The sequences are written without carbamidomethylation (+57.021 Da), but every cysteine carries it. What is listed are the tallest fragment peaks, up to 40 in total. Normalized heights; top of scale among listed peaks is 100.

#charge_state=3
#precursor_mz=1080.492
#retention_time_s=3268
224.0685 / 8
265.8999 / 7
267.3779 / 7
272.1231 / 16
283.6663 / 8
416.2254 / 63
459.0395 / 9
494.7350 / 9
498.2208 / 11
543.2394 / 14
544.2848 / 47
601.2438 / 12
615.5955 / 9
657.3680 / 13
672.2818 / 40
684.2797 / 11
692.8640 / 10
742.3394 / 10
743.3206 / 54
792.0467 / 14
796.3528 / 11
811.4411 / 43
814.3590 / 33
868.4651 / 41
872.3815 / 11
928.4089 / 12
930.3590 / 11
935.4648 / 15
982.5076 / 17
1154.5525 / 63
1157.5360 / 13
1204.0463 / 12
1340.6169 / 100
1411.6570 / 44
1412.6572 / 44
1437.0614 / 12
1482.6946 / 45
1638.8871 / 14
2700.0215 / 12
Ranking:
  EAEAEAAAAGGEQEAQATAAAGEGDNGPGLQGPSR isolated at M+1, probability 90%
Intensity explained: 77%
Bonds covered: 15 of 34
Protein's organism: Homo sapiens
Measured neutral mass: 3238.454 Da (M+1 peak)
Matched peaks: y(14) (1340.6169), y(12) (1154.5525), y(4) (416.2254), b(8) (743.3206), y(5) (544.2848), y(16) (1482.6946), y(15) isotope (1412.6572), y(15) (1411.6570), y(8) (811.4411), y(9) (868.4651), b(7) (672.2818), b(9) (814.3590), y(10) (982.5076), int AEA (272.1231), y(6) (657.3680), b(11) (928.4089), y(26)-H2O++ (1204.0463), b(6) (601.2438), b(9)-H2O (796.3528)

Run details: The sample was obtained from Homo sapiens. SILAC-labelled A549 cells stimulated with TNF-alpha; tryptic digests enriched for phosphopeptides (TiO2) or diGly peptides (anti-K-GG, SCX fractions); FLAG-TNF receptor complex pull-downs separated by SDS-PAGE with in-gel digestion; LC-MS/MS on Q Exactive. Conditions of this sample: strain: A549; material: cells; treatment: TNF-alpha; extract: FLAG-TNF receptor complex pull-down, in-gel digestion; method: SILAC labelling; fraction: 3. Enzyme used for proteolysis: trypsin. Which fragmentation method? HCD.